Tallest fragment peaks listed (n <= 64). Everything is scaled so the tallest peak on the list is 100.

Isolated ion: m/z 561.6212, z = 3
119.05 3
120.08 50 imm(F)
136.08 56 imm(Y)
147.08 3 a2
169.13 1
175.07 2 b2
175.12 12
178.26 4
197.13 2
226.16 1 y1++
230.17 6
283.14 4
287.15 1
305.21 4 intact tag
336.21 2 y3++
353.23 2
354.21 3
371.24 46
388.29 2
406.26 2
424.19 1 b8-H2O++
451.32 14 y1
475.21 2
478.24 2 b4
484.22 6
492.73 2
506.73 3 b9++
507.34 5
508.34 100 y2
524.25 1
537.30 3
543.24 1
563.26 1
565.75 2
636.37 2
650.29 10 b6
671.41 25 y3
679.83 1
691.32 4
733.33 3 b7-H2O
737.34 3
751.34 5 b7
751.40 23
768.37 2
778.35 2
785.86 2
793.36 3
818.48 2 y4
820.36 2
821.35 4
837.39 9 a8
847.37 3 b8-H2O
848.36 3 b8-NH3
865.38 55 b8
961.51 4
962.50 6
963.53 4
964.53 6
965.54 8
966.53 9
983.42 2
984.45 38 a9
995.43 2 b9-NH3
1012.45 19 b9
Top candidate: SSFRGDTNFYGK[TMTpro]
How sure: 99%
Alternative assignments: n/a
Modified residues: a TMTpro tag on K12
Molecular formula: C69[13C]7H112N18[15N]2O23
Precursor mass error: +2.0 ppm
Share of listed intensity explained: 67%
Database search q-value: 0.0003
Protein's organism: Mus musculus
Order not shown by the fragments: F3-R4, G5-D6

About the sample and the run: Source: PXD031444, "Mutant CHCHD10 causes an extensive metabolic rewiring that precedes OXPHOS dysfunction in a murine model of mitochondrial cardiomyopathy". Species: Mus musculus. The sample: material: heart. Proteolysis was carried out with trypsin. The instrument in this experiment was Orbitrap Fusion Lumos; ions were fragmented by HCD.